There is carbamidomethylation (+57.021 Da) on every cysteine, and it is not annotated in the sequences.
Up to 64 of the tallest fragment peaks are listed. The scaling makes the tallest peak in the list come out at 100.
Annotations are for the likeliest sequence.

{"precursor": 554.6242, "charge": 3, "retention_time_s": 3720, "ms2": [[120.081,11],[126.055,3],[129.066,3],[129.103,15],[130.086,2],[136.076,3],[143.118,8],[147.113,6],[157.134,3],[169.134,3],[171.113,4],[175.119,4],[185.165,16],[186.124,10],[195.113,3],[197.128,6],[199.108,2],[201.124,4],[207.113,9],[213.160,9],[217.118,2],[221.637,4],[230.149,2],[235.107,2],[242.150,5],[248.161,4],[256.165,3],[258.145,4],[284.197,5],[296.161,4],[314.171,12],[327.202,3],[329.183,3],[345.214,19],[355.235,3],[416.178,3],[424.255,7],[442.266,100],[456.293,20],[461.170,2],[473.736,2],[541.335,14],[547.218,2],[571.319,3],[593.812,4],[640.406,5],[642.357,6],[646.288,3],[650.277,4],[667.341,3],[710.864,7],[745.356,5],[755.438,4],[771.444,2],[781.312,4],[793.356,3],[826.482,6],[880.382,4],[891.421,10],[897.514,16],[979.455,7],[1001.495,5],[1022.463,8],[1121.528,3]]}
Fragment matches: 147.113 [y1 +K], 248.161 [y2 +T], 345.214 [y3 +P], 442.266 [y4 +P], 221.637 [y4^2], 541.335 [y5 +V], 640.406 [y6 +V], 771.444 [y7 +M], 1001.495 [y9 +DD], 593.812 [y11^2 +GK], 667.341 [y12^2 +F], 710.864 [y13^2 +S], 129.066 [b2 +AG], 242.150 [b3 +I], 329.183 [b4 +S], 891.421 [b9], 1022.463 [b10 +M], 1121.528 [b11 +V], 129.103 [y1-H2O], 130.086 [y1-NH3], 230.149 [y2-H2O], 327.202 [y3-H2O], 424.255 [y4-H2O], 143.118 [int GI-CO], 169.134 [int VP-CO], 171.113 [int GI], 186.124 [int GK], 195.113 [int PP], 197.128 [int VP], 199.108 [int PT], 201.124 [int IS], 207.113 [int SF-CO], 235.107 [int SF], 258.145 [int GIS], 296.161 [int PPT], 416.178 [int GKDD], 461.170 [int DDMV], 120.081 [immonium F]
Proposed peptide: AGISFGKDDMVVPPTK (0.99)
Molecular formula: C74H120N18O23S; Monoisotopic mass: 1660.8494 Da; Precursor error: +0.8 ppm; Explained intensity: 67%; Cleavages seen: 12 of 15; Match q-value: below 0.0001; Organism: Paracoccus denitrificans; Stretches of unproven order: A1-G2, G6-K7

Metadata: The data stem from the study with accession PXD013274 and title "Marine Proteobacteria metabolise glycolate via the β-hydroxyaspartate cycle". Sample organism: Paracoccus denitrificans PD1222. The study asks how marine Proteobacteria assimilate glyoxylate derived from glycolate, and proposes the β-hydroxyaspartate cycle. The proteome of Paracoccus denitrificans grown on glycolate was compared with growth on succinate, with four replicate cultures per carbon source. Sample conditions: strain: PD1222; material: cells; time: mid-exponential phase; extract: SDS lysate, tryptic peptides (SP3). Digestion was done with trypsin. Acquisition instrument: Q Exactive.